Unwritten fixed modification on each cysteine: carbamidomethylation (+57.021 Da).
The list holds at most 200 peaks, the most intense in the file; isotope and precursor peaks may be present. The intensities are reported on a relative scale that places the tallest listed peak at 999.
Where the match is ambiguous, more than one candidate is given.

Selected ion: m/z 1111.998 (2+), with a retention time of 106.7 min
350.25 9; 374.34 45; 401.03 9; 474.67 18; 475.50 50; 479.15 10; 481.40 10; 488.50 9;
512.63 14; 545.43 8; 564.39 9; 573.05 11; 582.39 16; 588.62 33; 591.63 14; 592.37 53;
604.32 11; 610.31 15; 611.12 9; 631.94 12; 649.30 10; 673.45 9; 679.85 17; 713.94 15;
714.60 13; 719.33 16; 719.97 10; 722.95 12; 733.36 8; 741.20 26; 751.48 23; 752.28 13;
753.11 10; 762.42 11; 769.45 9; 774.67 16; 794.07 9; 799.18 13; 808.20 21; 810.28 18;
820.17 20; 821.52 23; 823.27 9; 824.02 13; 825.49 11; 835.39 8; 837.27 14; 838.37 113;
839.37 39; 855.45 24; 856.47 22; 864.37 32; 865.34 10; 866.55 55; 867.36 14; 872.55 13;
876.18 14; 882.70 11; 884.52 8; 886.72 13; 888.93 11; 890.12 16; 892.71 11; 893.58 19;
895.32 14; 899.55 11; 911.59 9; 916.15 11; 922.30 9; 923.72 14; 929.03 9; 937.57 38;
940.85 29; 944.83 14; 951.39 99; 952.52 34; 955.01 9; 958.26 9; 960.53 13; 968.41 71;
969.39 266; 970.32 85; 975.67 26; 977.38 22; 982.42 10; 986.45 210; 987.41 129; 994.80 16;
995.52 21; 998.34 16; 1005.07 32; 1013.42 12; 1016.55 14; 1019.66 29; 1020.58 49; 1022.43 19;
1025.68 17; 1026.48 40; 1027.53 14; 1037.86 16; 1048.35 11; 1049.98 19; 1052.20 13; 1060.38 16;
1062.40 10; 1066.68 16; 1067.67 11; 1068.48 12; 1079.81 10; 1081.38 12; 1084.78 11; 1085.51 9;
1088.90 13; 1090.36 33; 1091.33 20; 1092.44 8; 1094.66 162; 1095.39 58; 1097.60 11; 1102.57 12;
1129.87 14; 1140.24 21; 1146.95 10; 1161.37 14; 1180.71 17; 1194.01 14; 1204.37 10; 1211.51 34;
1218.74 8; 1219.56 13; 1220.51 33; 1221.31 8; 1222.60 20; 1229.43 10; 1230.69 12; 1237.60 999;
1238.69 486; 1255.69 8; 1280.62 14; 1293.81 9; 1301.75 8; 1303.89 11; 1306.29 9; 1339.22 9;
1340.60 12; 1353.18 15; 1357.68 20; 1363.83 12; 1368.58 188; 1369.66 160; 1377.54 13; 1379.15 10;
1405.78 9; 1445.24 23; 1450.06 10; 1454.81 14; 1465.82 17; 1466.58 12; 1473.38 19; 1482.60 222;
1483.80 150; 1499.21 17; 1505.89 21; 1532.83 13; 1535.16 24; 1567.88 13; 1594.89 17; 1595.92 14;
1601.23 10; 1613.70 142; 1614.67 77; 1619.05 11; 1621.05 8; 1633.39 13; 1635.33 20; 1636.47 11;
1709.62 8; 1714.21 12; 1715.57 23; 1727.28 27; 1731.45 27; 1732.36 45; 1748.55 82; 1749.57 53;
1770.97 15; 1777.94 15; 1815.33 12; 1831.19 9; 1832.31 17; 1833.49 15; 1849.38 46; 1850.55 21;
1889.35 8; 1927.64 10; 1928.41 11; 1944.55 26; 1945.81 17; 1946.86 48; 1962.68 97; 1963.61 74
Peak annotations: 374.34 y3 +LNK; 475.50 y4 +T; 751.48 y6 +YL; 866.55 y7 +D; 1026.48 y8 +C; 1237.60 y10 +PN; 1368.58 y11 +M; 1482.60 y12 +N; 1613.70 y13 +M; 937.57 y15 2+ +FL; 741.20 b6; 855.45 b7 +N; 986.45 b8 +M; 1748.55 b14; 1962.68 b16 +TL; 1220.51 y10-NH3; 592.37 b5-H2O; 838.37 b7-NH3; 968.41 b8-H2O; 969.39 b8-NH3; 839.37 b7-NH3 13C; 867.36 y7 13C; 970.32 b8-NH3 13C; 987.41 b8 13C; 1027.53 y8 13C; 1238.69 y10 13C; 1369.66 y11 13C; 1483.80 y12 13C; 1614.67 y13 13C; 1749.57 b14 13C; 1963.61 b16 13C
Proposed peptide: SFDFLMNMPNCDYLTLNK
Match confidence: 99%
Alternative assignments: none
PTMs: only the fixed ones; Elemental formula: C98H147N23O30S3; Share of listed intensity explained: 59%; Backbone bonds with an ion: 11 of 17; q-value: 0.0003; From protein: 26S proteasome regulatory subunit RPN2 (RPN2, P32565); Neutral mass: 2221.981 Da

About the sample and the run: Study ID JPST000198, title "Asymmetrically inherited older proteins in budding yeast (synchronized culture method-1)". Material from Saccharomyces cerevisiae was analysed. The study looks for older proteins that are asymmetrically kept by budding yeast mother cells during division. Cells were synchronized in G1 with alpha-factor mating pheromone, then grown through one cycle while newly made proteins were labelled with a stable isotope amino acid. Mother and daughter cells were then separated and analysed in three datasets, each split into fractions. The sample: material: daughter cells; treatment: alpha-factor synchronization; time: one cell cycle after G1 release; fraction: fraction 3. Proteins were proteolysed with trypsin. The mass spectrometer used for acquisition was LTQ Orbitrap. Fragment masses are of low resolution, good to about 0.5 m/z.